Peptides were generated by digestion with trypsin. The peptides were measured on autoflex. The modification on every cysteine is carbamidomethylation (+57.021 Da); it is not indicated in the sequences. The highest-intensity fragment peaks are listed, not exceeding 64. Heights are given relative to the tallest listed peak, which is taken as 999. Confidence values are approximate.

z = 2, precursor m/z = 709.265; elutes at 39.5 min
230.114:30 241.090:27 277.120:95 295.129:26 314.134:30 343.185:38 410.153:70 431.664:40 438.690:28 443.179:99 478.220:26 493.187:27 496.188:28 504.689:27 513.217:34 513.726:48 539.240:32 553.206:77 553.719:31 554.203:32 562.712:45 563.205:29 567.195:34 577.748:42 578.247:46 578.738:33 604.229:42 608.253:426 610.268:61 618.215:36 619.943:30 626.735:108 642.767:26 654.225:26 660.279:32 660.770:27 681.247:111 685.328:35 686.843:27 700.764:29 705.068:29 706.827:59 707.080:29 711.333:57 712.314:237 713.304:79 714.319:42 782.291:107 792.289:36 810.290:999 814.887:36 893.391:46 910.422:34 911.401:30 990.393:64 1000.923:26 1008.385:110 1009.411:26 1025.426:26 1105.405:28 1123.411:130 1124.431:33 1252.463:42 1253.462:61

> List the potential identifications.
#1 RWS[Phospho]GNEPTDEF [confident]

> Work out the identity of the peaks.
277.120 y2-18, 295.129 y2, 314.134 int. PTD, 343.185 b2, 410.153 y3, 493.187 y4-18, 496.188 b8-17^2, 504.689 b8^2, 513.217 b9-98^2, 553.206 b9-18^2, 567.195 b4, 577.748 b10-98^2, 578.247 b10-98^2+i, 608.253 y5, 618.215 b10-17^2, 626.735 b10^2, 660.279 precursor-98^2, 681.247 b5, 700.764 precursor-17^2, 712.314 b6-98, 782.291 a6, 792.289 b6-18, 810.290 b6, 910.422 b8-98, 990.393 b8-18, 1008.385 b8, 1025.426 b9-98, 1105.405 b9-18, 1123.411 b9, 1252.463 b10, 1253.462 b10+i

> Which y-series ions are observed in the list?
y2, y3 and y5.

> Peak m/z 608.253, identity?
For m/z 608.253, the assignment is y5: the last 5 residues (PTDEF), charge 1+.

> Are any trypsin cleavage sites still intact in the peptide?
1 missed: after R1.

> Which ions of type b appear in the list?
b2, b4, b5, b6, b8, b9 and b10.